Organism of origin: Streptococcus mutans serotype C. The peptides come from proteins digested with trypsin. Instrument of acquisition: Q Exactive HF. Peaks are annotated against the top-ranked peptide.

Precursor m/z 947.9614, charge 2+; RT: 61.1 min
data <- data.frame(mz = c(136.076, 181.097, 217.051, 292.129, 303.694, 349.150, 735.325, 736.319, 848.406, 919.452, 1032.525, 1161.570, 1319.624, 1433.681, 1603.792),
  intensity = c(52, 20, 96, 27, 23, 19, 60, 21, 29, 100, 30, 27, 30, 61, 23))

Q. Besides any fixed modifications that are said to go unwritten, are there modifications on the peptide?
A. Modifications to report: none.

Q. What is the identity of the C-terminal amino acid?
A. Arginine (R)

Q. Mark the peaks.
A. {"735.325": "y6", "848.406": "y7 +I", "919.452": "y8 +A", "1032.525": "y9 +I", "1161.570": "y10 +E", "1319.624": "y12 +GT", "1433.681": "y13 +N", "1603.792": "y15 +GL", "292.129": "b2 +YQ", "349.150": "b3 +G", "136.076": "immonium Y"}

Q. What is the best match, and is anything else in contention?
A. YQGLNGTEIAISESQER
Confidence in the match: 0.99